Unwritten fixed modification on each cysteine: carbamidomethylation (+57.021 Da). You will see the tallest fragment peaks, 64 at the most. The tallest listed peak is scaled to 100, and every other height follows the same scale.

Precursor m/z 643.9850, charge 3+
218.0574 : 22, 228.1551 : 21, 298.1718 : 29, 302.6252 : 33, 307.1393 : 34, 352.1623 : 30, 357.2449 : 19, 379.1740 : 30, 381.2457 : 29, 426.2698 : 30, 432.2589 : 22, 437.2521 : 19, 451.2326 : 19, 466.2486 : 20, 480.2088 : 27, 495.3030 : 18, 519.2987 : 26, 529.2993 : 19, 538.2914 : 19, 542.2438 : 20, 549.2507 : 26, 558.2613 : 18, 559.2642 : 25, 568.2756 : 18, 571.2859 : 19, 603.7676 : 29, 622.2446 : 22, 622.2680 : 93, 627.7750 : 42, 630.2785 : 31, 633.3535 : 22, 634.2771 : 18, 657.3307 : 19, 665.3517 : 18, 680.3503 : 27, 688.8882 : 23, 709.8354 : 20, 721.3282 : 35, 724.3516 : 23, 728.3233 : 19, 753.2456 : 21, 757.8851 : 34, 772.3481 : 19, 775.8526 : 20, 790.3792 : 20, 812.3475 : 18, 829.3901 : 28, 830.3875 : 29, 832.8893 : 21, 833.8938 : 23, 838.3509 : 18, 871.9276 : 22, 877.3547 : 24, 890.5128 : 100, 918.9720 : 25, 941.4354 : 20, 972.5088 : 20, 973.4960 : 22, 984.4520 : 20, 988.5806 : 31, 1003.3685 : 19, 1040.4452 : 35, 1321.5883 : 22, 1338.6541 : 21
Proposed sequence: GFFIKPTVFGDVQDGM[Oxidation]R - 90%
PTMs: oxidation on M16; Intensity explained: 29%; Bond coverage: 6 of 16; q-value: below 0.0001; Source protein: Aldehyde dehydrogenase X, mitochondrial (Aldh1b1, Q9CZS1); Measured neutral mass: 1928.933 Da
Identified fragments:
* 379.17 = y3
* 622.27 = y5
* 721.33 = y6
* 1040.45 = y9
* 352.16 = b3
* 890.51 = b8
* 519.30 = b9²⁺
* 558.26 = y5-CH4SO
* 302.63 = y5-H2O²⁺
* 657.33 = y6-CH4SO
* 724.35 = y13-H2O²⁺
* 437.25 = b8-NH3²⁺
* 426.27 = int KPTV

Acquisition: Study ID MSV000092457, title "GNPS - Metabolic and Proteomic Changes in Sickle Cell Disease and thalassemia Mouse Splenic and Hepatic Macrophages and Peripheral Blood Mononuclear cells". organism=Mus musculus. The sample: material: spleen macrophages; health: beta-thalassemia; genotype: Hbbth3/+ (heterozygous beta1/beta2 globin deletion). Proteins were cut into peptides with trypsin. The instrument in this experiment was timsTOF Pro 2.